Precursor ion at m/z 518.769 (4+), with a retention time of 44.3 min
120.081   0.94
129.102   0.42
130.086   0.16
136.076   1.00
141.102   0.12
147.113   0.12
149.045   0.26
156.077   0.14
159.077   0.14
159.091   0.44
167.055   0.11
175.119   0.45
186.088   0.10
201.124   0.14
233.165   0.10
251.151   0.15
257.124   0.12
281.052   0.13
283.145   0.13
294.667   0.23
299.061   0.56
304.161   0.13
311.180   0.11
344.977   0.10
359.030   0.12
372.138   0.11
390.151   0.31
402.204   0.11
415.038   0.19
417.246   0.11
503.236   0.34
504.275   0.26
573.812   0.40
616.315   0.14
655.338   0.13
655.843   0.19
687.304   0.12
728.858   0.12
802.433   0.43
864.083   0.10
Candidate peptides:
1. DHHLIFYTDKGQLSIER (confidence 0.99)
Chemical formula: C93H142N26O28
Explained intensity: 56%
Measured neutral mass: 2071.047 Da
Order not fixed by the main ion series: D1-H3, T8-K10, G11-L13
Identified fragments:
120.081   0.94 (immonium F)
129.102   0.42 (?)
130.086   0.16 (?)
136.076   1.00 (immonium Y)
141.102   0.12 (?)
147.113   0.12 (?)
149.045   0.26 (?)
156.077   0.14 (?)
159.077   0.14 (?)
159.091   0.44 (?)
167.055   0.11 (?)
175.119   0.45 (y(1))
186.088   0.10 (internal GQ)
201.124   0.14 (internal LS)
233.165   0.10 (?)
251.151   0.15 (internal HL)
257.124   0.12 (?)
281.052   0.13 (?)
283.145   0.13 (?)
294.667   0.23 (?)
299.061   0.56 (?)
304.161   0.13 (y(2))
311.180   0.11 (?)
344.977   0.10 (?)
359.030   0.12 (?)
372.138   0.11 (b(3)-H2O)
390.151   0.31 (b(3))
402.204   0.11 (?)
415.038   0.19 (?)
417.246   0.11 (y(3))
503.236   0.34 (b(4))
504.275   0.26 (y(4))
573.812   0.40 (y(10)(2+))
616.315   0.14 (b(5))
655.338   0.13 (y(11)(2+))
655.843   0.19 (y(11)(2+)+i)
687.304   0.12 (?)
728.858   0.12 (?)
802.433   0.43 (y(7))
864.083   0.10 (?)

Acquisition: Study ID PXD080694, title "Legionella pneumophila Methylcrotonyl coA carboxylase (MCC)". The study covers Legionella pneumophila subsp. pneumophila and Legionella pneumophila subsp. pneumophila str. Philadelphia 1. Sample details: strain: Philadelphia 1 (ATCC 33152); extract: StrepXT affinity purification, SDS-PAGE gel band. The enzyme used for digestion was trypsin. Source instrument: Orbitrap Exploris 240.